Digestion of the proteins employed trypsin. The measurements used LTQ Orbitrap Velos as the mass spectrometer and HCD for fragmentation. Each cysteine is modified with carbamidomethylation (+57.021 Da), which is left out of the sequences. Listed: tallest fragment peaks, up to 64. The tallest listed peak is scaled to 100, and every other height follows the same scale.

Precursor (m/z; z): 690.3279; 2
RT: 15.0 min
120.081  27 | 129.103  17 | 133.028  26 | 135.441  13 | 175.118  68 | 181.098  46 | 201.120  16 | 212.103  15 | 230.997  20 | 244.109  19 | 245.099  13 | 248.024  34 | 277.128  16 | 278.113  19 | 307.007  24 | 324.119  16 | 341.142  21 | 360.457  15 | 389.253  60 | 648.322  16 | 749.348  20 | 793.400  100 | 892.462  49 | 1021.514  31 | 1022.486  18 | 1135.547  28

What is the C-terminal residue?
It is arginine (R).

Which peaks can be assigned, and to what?
- y1, 175.118
- y3, 389.253
- y7, 793.400
- y8, 892.462
- y9, 1021.514
- y10, 1135.547
- b2, 245.099
- b2-CH4SO, 181.098
- internal PN, 212.103
- internal PNE, 341.142

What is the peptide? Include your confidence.
M[+15.9949]PNEVTSTDTIR
Probability: 99%

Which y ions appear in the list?
y1, y3, y7, y8, y9 and y10.

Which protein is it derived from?
Sickle tail protein (Skt, A2AQ25), residues 200 to 211; the same sequence is also encoded elsewhere (other genes: 1).

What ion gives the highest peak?
m/z: 793.400 | Ion: y7 | Description: the last 7 residues (TSTDTIR), charge 1+